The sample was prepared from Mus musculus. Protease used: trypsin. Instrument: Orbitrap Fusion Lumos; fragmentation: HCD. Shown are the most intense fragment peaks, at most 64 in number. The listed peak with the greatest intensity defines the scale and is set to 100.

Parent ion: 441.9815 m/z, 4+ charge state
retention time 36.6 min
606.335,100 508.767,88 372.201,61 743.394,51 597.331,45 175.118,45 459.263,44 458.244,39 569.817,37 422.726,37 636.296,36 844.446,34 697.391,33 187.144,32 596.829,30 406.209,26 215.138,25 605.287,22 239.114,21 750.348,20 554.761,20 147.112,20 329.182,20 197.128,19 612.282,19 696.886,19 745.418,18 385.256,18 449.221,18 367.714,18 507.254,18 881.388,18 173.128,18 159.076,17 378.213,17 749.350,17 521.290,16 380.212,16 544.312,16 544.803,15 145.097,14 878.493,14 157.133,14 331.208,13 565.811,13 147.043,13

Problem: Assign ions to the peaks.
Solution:
mz,ion
175.118,y1 +R
331.208,y3 +GV
459.263,y4 +Q
606.335,y5 +F
743.394,y6 +H
372.201,y6 2+
844.446,y7 +T
422.726,y7 2+
458.244,y8 2+ +A
508.767,y9 2+ +T
406.209,b2 +K[+114.0429]Y
507.254,b3 +T
636.296,b4 +E
378.213,a2
187.144,int(IT-CO)
197.128,int(IT-H2O)
215.138,int(IT)
239.114,int(TH)

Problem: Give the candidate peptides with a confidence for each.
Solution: K[+114.0429]YTEITATHFQGVR
Certainty: firm
Not ruled out: n/a

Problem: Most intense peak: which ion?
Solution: Peak m/z 606.335 -> y5: the last 5 residues (FQGVR), charge 1+.

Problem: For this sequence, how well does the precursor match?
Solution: Since the calculated m/z is 441.9811, the error works out to +0.8 ppm.

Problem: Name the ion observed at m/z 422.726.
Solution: m/z 422.726 is due to y7 2+, that is, the last 7 residues (THFQGVR), charge 2+.

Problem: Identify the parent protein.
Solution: Glycogen debranching enzyme (Agl, F8VPN4), residues 511 to 524.